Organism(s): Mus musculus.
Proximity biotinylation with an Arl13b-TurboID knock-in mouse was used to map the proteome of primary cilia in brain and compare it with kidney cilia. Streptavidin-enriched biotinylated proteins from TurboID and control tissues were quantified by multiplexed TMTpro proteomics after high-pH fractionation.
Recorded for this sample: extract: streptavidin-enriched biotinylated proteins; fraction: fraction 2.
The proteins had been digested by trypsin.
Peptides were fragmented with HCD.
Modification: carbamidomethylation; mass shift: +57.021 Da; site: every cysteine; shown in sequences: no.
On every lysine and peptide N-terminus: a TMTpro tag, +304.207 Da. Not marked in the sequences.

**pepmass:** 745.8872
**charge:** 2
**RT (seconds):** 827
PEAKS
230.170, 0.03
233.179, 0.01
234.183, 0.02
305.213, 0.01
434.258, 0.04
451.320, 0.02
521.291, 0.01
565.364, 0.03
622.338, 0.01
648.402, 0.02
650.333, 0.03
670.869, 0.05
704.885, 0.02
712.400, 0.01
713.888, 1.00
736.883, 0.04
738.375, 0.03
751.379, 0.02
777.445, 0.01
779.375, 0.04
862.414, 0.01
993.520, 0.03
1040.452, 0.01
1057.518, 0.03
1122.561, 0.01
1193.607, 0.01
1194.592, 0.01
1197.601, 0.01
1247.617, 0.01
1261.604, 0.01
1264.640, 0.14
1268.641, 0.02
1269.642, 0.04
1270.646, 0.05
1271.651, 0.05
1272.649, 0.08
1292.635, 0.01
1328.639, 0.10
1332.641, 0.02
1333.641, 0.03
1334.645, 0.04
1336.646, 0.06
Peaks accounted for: 451.32 y1 +K, 565.36 y3 +GG, 712.40 y4 +M[+15.9949], 1057.52 y7 +SEE, 434.26 b1 +E, 521.29 b2 +S, 650.33 b3 +E, 779.38 b4 +E, 1040.45 b7 +M[+15.9949]GG, 648.40 y4-CH4SO, 777.45 y5-CH4SO, 993.52 y7-CH4SO, 862.41 b5-CH4SO, 622.34 a3, 751.38 a4, 713.89 p-CH4SO(2+), 736.88 p-H2O(2+), 305.21 whole tag
Putative peptide: ESEEM[+15.9949]GGK, 0.90
Mods: oxidation on M5 | Error: +1.3 ppm | Share of listed intensity explained: 61% | From protein: Microtubule-associated protein 2 (Map2, P20357) | Protein positions: 981-988 | Precursor neutral mass: 1489.760 Da | Stretches of unproven order: none